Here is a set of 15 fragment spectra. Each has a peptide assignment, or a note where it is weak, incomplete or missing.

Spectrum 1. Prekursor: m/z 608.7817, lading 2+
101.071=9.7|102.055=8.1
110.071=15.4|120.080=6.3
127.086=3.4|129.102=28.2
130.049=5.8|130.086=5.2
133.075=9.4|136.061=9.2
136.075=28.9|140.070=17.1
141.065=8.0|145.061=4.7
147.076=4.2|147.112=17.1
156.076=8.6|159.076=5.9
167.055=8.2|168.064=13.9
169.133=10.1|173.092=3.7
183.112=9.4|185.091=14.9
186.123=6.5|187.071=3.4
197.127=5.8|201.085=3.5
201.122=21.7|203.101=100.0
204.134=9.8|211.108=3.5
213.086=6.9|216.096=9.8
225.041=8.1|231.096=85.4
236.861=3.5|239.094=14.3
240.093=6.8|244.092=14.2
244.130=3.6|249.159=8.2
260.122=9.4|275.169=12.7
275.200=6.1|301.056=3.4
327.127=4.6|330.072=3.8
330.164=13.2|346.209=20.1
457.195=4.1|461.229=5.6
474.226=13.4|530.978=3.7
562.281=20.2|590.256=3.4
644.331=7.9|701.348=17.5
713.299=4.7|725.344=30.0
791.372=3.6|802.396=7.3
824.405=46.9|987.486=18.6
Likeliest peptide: no confident match

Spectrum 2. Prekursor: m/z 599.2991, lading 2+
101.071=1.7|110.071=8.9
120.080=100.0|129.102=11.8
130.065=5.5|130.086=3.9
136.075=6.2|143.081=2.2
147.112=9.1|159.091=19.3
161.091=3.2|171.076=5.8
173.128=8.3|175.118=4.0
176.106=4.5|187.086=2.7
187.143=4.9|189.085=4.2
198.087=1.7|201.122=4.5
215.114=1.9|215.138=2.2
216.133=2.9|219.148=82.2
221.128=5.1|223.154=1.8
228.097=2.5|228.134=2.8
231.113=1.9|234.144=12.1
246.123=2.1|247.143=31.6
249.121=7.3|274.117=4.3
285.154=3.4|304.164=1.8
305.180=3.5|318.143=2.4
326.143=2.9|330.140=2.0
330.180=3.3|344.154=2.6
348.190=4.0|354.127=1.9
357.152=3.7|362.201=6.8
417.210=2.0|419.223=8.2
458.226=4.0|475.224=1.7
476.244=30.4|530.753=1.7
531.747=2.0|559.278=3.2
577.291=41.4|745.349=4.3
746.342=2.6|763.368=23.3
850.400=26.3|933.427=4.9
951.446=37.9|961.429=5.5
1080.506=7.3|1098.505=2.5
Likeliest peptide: unassigned

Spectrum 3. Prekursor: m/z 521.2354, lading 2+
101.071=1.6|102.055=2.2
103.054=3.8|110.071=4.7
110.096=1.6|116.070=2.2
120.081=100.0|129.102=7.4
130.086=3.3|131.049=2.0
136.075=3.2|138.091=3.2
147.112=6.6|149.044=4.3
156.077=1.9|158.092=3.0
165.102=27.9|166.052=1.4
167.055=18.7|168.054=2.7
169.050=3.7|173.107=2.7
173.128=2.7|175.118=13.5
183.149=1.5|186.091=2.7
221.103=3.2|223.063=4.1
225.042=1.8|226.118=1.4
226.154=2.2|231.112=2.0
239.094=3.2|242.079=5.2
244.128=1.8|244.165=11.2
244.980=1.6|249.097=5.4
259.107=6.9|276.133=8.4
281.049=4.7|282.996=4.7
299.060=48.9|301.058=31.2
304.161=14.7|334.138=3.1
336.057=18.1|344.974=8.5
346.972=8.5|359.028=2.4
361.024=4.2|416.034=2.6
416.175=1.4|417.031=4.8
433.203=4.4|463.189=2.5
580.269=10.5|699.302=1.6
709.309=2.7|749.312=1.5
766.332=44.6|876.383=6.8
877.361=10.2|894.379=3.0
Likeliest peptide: unknown

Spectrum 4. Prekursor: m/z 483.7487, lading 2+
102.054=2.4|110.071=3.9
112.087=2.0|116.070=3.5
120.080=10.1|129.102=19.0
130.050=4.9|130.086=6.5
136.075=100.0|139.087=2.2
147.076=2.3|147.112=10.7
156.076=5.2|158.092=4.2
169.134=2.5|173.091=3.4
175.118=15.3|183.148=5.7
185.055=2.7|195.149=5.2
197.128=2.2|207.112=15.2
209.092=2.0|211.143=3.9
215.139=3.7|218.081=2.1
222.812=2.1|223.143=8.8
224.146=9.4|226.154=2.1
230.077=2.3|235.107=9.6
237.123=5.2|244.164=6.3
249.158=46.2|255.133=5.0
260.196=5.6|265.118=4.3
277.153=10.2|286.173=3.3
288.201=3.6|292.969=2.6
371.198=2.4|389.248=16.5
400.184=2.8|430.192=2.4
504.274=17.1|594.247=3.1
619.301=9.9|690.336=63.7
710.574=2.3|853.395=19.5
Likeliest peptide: LYADDTLR (prob. 99%)
Peak assignments: 175.12 = y1 +R; 288.20 = y2 +L; 389.25 = y3 +T; 504.27 = y4 +D; 619.30 = y5 +D; 690.34 = y6 +A; 853.40 = y7 +Y; 277.15 = b2 +LY; 158.09 = y1-NH3; 249.16 = a2; 197.13 = internal TL-H2O; 207.11 = internal YA-CO; 215.14 = internal TL; 235.11 = internal YA; 112.09 = Imm-R-NH3; 136.08 = Imm-Y

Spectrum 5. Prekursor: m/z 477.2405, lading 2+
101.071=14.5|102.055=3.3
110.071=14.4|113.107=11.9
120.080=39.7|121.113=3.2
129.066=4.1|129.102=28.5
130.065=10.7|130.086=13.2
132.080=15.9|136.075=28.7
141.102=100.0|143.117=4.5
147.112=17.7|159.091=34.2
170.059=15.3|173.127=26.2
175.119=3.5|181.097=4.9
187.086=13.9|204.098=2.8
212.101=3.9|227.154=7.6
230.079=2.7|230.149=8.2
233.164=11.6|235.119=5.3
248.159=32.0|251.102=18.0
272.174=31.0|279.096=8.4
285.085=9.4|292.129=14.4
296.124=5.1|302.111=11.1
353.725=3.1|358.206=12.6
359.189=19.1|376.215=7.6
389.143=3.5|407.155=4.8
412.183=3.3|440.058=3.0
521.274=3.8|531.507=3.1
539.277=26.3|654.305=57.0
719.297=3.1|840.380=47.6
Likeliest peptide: IWDYQTK (prob. 98%)
Peak assignments: 147.11 = y1 +K; 248.16 = y2 +T; 376.22 = y3 +Q; 539.28 = y4 +Y; 654.31 = y5 +D; 840.38 = y6 +W; 129.10 = y1-H2O; 130.09 = y1-NH3; 230.15 = y2-H2O; 358.21 = y3-H2O; 359.19 = y3-NH3; 521.27 = y4-H2O; 412.18 = y6-NH3++; 272.17 = a2; 251.10 = internal DY-CO; 279.10 = internal DY; 292.13 = internal YQ; 302.11 = internal WD; 407.16 = internal DYQ; 101.07 = Imm-Q; 136.08 = Imm-Y; 159.09 = Imm-W

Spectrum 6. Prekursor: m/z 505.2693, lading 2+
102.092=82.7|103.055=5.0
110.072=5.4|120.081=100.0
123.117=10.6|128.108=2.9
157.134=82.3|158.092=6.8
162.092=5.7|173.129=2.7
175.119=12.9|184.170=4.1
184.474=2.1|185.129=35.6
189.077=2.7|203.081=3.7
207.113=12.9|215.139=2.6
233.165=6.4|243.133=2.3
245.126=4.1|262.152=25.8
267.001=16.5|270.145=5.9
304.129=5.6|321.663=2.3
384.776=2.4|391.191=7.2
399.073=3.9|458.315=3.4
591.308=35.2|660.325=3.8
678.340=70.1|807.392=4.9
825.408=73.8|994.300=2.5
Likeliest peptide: ALFSSLESR (prob. 95%)
Peak assignments: 175.12 = y1 +R; 262.15 = y2 +S; 391.19 = y3 +E; 591.31 = y5 +SL; 678.34 = y6 +S; 825.41 = y7 +F; 185.13 = b2 +AL; 158.09 = y1-NH3; 245.13 = y2-NH3; 660.33 = y6-H2O; 807.39 = y7-H2O; 157.13 = a2; 215.14 = internal LE-CO; 243.13 = internal LE; 120.08 = Imm-F

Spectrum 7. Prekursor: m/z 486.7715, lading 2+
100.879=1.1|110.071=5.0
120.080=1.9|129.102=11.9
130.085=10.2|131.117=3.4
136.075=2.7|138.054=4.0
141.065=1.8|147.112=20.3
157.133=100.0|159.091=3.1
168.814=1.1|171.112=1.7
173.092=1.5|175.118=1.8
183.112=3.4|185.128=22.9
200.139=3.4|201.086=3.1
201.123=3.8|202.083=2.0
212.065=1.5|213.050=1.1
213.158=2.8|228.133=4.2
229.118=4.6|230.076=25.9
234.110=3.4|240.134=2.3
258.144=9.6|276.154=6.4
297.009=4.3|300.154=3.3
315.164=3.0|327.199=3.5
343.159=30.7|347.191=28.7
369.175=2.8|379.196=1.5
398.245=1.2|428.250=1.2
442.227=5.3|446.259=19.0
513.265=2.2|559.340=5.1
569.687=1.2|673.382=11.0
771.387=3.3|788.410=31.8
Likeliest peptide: no confident match

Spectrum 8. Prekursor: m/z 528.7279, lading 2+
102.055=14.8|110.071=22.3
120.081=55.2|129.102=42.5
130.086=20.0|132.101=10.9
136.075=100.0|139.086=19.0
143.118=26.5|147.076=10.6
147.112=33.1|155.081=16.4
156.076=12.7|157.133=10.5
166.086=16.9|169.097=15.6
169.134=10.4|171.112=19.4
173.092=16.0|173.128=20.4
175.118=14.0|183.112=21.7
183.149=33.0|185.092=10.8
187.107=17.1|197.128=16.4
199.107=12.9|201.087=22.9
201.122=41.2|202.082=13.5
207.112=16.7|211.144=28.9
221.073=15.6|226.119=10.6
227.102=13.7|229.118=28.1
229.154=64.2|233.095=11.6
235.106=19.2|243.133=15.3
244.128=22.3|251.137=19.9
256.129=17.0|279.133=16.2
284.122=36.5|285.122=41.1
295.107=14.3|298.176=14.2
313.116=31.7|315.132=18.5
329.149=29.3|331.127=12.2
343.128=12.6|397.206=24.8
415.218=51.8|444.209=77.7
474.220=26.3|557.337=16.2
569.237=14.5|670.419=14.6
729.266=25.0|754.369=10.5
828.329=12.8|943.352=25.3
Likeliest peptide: IDVC(cam)C(cam)FDK (prob. 80%)
Peak assignments: 147.11 = y1 +K; 569.24 = y4 +C(cam)FD; 285.12 = y4++; 729.27 = y5 +C(cam); 828.33 = y6 +V; 943.35 = y7 +D; 229.12 = b2 +ID; 129.10 = y1-H2O; 130.09 = y1-NH3; 244.13 = y2-H2O; 201.12 = a2; 120.08 = Imm-F

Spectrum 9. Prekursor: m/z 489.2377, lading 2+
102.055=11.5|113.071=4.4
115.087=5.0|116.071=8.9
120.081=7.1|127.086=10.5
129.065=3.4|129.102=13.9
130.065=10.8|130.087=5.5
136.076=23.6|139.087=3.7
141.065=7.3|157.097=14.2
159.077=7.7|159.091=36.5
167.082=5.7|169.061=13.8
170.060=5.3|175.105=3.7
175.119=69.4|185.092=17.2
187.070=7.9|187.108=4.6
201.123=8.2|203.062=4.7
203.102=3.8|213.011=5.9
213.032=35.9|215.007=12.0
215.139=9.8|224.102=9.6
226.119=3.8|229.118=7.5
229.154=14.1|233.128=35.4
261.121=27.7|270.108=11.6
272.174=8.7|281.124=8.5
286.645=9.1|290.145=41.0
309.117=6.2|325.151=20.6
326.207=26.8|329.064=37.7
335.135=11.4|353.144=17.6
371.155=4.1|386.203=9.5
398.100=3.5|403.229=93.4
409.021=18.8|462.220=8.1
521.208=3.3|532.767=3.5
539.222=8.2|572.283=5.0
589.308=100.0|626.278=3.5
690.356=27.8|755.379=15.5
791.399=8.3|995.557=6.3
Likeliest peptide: EGTTWLDR (prob. 98%)
Peak assignments: 175.12 = y1 +R; 290.15 = y2 +D; 403.23 = y3 +L; 589.31 = y4 +W; 690.36 = y5 +T; 791.40 = y6 +T; 187.07 = b2 +EG; 386.20 = y3-NH3; 572.28 = y4-NH3; 286.65 = y4-NH3++; 169.06 = b2-H2O; 270.11 = b3-H2O; 371.16 = b4-H2O; 102.06 = a1; 159.08 = a2; 185.09 = internal TT-H2O; 201.12 = internal LD-CO; 203.10 = internal TT; 229.12 = internal LD; 159.09 = Imm-W

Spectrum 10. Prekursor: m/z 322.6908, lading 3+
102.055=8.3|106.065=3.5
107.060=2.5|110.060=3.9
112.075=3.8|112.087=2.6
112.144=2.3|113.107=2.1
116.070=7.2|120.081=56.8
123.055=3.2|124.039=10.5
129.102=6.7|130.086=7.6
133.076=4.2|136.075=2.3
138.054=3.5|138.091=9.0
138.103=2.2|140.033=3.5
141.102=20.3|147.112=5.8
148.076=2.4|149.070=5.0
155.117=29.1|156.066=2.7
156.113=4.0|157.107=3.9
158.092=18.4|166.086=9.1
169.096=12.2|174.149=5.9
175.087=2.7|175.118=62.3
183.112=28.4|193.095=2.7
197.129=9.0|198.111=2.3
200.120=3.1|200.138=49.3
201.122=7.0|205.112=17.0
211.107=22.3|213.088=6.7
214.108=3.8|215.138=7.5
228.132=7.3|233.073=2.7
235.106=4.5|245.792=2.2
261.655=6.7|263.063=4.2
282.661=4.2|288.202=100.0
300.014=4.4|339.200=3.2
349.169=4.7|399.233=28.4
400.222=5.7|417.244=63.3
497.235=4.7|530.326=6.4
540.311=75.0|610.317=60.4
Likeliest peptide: unidentified

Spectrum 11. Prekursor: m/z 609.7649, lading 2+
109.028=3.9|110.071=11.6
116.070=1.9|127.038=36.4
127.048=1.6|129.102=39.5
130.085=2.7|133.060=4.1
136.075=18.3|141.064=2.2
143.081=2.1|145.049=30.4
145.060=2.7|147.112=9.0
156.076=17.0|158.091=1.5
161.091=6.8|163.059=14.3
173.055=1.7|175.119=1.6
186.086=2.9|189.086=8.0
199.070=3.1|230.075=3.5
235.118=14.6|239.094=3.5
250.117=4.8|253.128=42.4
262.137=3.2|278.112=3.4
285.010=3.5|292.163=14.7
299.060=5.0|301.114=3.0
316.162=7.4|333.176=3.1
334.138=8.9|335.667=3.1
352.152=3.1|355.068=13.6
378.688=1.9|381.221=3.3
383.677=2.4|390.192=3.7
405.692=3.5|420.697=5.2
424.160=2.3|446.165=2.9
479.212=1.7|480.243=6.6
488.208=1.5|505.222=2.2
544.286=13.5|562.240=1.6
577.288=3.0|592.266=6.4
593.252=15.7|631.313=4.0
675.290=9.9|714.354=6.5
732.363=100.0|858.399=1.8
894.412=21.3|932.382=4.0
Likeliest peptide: none found

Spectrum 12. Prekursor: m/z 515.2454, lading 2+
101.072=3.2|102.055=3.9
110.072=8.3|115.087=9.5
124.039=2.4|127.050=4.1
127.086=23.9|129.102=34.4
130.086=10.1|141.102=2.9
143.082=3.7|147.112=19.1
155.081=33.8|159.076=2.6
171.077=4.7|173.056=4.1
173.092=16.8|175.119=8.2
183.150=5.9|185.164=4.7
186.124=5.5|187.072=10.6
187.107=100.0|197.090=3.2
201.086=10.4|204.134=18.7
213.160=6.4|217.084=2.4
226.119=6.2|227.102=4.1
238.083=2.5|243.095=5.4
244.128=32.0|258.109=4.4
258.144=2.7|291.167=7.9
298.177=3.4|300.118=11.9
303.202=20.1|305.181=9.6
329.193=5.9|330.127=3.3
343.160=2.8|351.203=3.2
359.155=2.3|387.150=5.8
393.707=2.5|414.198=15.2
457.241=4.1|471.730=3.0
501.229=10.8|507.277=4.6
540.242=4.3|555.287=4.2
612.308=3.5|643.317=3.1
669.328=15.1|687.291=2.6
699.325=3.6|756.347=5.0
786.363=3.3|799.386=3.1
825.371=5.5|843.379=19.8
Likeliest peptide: unidentified

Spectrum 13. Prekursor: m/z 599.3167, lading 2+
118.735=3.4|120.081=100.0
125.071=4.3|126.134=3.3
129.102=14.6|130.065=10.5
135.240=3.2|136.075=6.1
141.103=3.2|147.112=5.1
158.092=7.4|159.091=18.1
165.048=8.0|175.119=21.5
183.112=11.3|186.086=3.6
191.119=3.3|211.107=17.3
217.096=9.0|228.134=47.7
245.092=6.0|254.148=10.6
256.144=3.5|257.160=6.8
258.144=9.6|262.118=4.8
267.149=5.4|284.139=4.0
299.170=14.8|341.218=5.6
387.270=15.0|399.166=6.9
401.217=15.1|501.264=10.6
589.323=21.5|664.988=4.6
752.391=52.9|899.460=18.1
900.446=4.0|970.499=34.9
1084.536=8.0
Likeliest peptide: not identified

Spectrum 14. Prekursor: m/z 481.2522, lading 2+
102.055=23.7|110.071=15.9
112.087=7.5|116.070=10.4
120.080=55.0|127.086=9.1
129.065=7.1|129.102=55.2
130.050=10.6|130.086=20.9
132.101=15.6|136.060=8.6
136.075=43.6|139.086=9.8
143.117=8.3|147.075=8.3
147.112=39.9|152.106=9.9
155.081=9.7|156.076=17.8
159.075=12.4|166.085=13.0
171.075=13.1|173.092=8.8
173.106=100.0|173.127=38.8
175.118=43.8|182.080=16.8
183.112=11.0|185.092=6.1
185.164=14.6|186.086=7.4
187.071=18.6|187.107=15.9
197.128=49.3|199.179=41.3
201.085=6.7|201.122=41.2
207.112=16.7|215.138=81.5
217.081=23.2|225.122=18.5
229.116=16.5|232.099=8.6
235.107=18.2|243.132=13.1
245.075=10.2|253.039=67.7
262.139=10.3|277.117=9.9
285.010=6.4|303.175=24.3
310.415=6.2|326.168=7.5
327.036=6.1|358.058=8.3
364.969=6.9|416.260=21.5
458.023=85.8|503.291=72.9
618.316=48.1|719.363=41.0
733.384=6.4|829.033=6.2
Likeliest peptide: ELTDSIQR (prob. 50%); EITDSIQR (prob. 50%)
Leucine and isoleucine cannot be told apart here.
Peak assignments under the best match: 175.12 = y1 +R; 303.18 = y2 +Q; 416.26 = y3 +I; 503.29 = y4 +S; 618.32 = y5 +D; 719.36 = y6 +T; 243.13 = b2 +EL; 225.12 = b2-H2O; 326.17 = b3-H2O; 102.06 = a1; 215.14 = a2; 112.09 = Imm-R-NH3

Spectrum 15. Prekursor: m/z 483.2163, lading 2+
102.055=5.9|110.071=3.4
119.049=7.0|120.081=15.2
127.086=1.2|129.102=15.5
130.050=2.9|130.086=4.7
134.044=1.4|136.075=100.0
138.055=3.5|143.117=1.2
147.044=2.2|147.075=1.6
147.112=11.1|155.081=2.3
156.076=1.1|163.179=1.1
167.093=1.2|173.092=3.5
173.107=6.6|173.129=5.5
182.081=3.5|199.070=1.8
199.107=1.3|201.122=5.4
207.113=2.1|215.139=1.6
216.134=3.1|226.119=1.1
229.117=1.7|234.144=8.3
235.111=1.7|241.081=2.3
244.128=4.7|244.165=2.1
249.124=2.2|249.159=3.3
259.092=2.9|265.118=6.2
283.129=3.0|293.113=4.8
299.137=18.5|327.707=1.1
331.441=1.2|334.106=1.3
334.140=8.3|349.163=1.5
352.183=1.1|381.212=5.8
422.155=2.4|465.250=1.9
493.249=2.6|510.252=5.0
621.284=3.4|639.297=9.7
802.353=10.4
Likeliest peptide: YYEEFSK (prob. 98%)
Peak assignments: 147.11 = y1 +K; 234.14 = y2 +S; 381.21 = y3 +F; 510.25 = y4 +E; 639.30 = y5 +E; 802.35 = y6 +Y; 129.10 = y1-H2O; 130.09 = y1-NH3; 216.13 = y2-H2O; 621.28 = y5-H2O; 299.14 = a2; 241.08 = internal EE-H2O; 259.09 = internal EE; 265.12 = internal YE-CO; 293.11 = internal YE; 422.16 = internal YEE; 102.06 = Imm-E; 120.08 = Imm-F; 136.08 = Imm-Y

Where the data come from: This one is from Saccharomycopsis capsularis. The study asks whether the conserved tRNA-Leu(CAG) gene in Saccharomycopsis yeasts, which translate CUG as serine, contributes to leucine translation at CUG codons. This dataset covers proteomics of an S. capsularis strain with the single tRNA-Leu(CAG) gene deleted, grown vegetatively, to check the amino acid identity at CUG sites. Cells from YPD agar (3 days, 25°C) lysed and digested with LysC/trypsin using the Preomics iST kit (whole lysate or iST fractionation); C18 nanoLC with an ACN gradient; Q Exactive data-dependent top-12 HCD acquisition. Digestion of the proteins employed trypsin. The mass spectrometer was Q Exactive. The peak lists were processed by MaxQuant, which moves fragments of known charge to their 1+ m/z.